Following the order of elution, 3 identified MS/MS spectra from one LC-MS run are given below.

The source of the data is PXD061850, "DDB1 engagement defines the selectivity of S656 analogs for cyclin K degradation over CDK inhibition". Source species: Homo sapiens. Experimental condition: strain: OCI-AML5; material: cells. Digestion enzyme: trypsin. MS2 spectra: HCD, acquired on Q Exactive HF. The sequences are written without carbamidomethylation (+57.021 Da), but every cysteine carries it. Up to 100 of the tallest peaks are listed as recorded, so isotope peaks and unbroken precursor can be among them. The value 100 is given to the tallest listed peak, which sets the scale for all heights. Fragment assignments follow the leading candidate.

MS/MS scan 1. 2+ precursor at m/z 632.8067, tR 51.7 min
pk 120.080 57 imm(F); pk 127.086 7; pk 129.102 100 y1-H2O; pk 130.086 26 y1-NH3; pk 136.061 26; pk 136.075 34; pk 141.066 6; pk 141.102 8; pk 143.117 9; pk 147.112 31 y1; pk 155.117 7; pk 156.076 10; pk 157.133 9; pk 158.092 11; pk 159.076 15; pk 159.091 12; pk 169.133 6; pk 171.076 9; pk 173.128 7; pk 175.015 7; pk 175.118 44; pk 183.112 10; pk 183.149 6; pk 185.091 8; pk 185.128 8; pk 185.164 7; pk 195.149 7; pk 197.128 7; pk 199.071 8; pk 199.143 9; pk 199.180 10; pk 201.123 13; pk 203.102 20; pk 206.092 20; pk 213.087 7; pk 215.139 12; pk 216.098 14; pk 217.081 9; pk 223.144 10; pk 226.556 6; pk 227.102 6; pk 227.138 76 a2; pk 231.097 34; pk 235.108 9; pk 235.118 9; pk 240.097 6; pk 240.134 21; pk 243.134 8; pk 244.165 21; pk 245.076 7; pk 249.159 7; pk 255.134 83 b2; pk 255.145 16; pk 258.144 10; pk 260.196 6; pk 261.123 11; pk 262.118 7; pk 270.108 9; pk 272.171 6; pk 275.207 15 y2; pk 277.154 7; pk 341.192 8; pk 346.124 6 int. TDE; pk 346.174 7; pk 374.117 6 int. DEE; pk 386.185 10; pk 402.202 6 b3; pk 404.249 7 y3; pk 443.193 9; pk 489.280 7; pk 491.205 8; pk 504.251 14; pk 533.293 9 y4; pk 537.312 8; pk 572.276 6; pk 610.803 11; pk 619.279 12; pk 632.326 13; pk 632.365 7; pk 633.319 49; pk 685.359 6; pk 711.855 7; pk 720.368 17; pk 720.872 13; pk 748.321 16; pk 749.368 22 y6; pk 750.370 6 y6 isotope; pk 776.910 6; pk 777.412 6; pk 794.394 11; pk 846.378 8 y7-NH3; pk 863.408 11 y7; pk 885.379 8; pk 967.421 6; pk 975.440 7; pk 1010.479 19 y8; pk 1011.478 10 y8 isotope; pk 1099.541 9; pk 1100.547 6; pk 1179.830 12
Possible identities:
#1 (+26)-LDFNTDEEKK	90%

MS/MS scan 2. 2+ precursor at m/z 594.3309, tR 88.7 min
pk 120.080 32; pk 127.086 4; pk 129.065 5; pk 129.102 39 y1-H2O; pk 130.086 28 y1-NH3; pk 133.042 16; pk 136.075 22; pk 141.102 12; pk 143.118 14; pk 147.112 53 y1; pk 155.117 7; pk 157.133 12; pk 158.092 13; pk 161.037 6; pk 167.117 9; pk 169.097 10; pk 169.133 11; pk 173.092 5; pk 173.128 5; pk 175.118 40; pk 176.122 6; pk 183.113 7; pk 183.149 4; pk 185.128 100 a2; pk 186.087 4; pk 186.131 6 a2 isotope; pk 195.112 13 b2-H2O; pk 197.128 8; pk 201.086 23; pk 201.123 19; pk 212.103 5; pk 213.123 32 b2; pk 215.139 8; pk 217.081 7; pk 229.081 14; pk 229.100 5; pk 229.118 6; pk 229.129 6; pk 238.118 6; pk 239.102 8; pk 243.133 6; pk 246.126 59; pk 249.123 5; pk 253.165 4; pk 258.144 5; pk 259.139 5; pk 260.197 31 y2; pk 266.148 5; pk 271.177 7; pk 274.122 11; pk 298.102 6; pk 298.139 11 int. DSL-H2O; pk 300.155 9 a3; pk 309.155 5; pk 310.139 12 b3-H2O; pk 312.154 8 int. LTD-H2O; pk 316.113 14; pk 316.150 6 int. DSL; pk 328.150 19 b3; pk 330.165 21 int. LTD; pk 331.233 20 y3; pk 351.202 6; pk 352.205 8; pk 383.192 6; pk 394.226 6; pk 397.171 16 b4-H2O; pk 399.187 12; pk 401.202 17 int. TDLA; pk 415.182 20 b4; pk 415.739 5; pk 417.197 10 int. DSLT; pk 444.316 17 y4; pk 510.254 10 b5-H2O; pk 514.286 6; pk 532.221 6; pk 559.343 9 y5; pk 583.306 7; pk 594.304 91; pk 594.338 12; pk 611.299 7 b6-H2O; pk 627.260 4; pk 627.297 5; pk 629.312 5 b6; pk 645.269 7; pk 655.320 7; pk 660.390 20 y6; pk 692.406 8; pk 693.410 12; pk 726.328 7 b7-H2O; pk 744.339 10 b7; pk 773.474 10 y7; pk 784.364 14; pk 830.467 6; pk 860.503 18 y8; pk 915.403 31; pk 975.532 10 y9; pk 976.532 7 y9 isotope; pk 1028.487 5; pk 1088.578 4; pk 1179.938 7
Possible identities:
#1 (+26)-VSDSLTDLALK	85%
#2 something unlisted	15%

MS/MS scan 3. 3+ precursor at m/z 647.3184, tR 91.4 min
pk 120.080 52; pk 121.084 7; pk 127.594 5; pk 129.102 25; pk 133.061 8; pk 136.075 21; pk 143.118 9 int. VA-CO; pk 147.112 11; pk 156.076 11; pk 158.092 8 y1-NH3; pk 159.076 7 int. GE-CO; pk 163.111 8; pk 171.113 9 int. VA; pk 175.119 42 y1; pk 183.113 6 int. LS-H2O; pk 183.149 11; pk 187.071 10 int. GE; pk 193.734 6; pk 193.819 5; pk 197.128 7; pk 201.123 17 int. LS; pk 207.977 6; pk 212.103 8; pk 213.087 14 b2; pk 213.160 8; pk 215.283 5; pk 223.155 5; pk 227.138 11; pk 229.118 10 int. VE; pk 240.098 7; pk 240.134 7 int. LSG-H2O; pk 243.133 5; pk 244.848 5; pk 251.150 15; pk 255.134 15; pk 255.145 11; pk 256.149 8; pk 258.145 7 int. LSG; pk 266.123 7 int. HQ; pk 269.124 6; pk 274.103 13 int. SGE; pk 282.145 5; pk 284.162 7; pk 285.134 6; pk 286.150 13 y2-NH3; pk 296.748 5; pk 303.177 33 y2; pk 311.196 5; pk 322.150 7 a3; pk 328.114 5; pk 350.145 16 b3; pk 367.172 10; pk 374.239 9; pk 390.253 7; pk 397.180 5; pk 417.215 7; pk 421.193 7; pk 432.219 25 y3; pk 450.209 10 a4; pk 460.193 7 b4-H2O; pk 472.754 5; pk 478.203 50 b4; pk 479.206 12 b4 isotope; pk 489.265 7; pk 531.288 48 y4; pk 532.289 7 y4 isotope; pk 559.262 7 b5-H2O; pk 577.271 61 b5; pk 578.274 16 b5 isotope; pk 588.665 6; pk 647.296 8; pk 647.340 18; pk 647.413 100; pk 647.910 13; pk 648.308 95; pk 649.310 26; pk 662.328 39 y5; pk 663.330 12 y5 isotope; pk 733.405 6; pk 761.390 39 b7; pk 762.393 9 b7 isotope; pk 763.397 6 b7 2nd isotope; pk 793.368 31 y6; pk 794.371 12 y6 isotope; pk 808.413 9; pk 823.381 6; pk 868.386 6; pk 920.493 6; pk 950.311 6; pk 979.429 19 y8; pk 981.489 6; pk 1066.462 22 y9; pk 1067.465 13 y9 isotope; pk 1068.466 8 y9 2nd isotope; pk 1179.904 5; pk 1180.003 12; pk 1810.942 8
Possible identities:
#1 (+26)-EGHQVALLSGEMMVEQR	90%